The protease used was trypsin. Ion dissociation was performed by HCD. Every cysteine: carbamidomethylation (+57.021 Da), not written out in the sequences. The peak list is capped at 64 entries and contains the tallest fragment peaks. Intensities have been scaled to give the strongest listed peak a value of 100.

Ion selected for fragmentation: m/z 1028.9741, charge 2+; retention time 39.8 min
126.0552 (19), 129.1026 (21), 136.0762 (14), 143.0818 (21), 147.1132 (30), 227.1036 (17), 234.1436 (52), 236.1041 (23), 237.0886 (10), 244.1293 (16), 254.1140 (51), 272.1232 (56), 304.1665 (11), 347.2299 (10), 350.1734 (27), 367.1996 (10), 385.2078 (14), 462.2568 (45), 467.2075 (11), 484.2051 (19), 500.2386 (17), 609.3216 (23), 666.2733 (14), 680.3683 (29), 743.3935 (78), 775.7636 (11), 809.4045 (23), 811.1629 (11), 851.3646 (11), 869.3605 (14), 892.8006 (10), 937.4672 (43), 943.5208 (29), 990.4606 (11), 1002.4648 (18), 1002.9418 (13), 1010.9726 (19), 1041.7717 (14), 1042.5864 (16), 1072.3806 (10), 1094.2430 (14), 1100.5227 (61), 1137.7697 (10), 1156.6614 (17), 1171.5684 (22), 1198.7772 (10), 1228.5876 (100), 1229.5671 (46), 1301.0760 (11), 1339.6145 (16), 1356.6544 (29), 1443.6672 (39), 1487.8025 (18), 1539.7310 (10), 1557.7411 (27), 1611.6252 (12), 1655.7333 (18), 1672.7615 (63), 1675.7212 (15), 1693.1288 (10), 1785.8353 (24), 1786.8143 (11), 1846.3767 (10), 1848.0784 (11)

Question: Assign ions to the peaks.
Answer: y1 +K (147.1132), y2 +S (234.1436), y3 +I (347.2299), y4 +D (462.2568), y5 +F (609.3216), y6 +A (680.3683), y7 +E (809.4045), y8 +Q (937.4672), y9 +Y (1100.5227), y10 +A (1171.5684), y11 +G (1228.5876), y12 +Q (1356.6544), y13 +S (1443.6672), y14 +N (1557.7411), y15 +D (1672.7615), y16 +I (1785.8353), b2 +(+42.01)-QT (272.1232), b3 +I (385.2078), b4 +D (500.2386), y1-H2O (129.1026), y12-NH3 (1339.6145), y14-H2O (1539.7310), y15-NH3 (1655.7333), b2-H2O (254.1140), b3-H2O (367.1996), b8-NH3 (869.3605), a1 (143.0818), a2 (244.1293), imm(Y) (136.0762)

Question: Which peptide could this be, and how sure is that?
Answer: (+42.01)-QTIDNSQGAYQEAFDISK
ID confidence: 0.99

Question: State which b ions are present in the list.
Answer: b2, b3 and b4.